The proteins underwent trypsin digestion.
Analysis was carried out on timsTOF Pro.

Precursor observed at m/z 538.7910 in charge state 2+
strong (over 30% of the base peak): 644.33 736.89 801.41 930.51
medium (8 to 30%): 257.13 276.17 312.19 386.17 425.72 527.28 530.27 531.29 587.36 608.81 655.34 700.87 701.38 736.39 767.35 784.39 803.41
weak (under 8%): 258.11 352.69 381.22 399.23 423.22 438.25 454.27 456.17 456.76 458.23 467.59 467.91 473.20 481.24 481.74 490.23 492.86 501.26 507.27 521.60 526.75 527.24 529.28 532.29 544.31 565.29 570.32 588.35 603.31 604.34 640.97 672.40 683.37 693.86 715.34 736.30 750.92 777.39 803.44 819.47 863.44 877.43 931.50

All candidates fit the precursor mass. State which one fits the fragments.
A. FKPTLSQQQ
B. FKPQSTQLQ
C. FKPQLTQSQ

Answer: A
Matched b and y ions per candidate: 6 for A, 3 for B and 3 for C.

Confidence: probable, 95%
Annotated peaks: 257.13 y2-H2O | 258.11 y2-NH3 | 276.17 b2 | 312.19 internal PTL | 386.17 y3-NH3 | 399.23 internal PTLS | 490.23 y4 | 527.28 internal PTLSQ | 530.27 precursor-NH3(2+) | 570.32 b5-NH3 | 587.36 b5 | 603.31 y5 | 655.34 internal PTLSQQ | 784.39 y7-NH3 | 801.41 y7 | 930.51 b8